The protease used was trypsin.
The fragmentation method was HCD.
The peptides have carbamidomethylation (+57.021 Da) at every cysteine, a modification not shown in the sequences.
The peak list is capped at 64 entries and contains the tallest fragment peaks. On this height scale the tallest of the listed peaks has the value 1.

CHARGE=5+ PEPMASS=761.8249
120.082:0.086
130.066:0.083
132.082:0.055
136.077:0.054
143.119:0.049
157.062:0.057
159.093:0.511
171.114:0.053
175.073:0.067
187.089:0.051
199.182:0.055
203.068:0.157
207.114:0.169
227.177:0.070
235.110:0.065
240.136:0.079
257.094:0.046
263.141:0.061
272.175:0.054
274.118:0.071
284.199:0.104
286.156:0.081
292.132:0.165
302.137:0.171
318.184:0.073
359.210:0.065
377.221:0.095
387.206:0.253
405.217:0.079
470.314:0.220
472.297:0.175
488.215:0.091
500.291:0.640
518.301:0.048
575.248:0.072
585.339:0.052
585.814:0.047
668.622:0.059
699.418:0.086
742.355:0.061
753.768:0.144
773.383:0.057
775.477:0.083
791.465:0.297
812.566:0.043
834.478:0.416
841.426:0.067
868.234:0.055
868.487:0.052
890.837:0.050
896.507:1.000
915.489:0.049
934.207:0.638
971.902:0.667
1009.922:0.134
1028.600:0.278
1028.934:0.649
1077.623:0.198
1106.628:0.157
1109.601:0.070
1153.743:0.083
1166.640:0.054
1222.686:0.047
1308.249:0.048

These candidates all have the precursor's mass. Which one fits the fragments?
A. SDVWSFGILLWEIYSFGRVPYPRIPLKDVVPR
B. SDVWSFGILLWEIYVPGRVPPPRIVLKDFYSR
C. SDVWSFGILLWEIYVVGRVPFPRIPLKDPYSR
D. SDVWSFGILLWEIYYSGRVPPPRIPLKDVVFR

The answer is A. b and y ions that find a matching peak: 18 for A, 15 for B, 14 for C and 15 for D.

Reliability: 0.99
Assigned peaks:
ion	m/z
y22(3+)	896.51
y24(3+)	971.90
y26(3+) M+1	1028.93
y23(3+)	934.21
immonium W	159.09
y21(3+)	834.48
y20(3+)	791.47
y26(3+)	1028.60
y4	470.31
y27(3+)	1077.62
b3	302.14
SF-CO internal	207.11
SFG internal	292.13
b2	203.07
y28(3+)	1106.63
y19(3+)	753.77
GIL internal	284.20
b4	488.22
immonium F	120.08
y18(3+)	699.42
y13(2+)	775.48
VW internal	286.16
SFGI internal	405.22
FGI internal	318.18
b5	575.25
IL internal	227.18
a2	175.07
SF internal	235.11
IL-CO internal	199.18
immonium Y	136.08
y2	272.18
GI internal	171.11
y5	585.34
GI-CO internal	143.12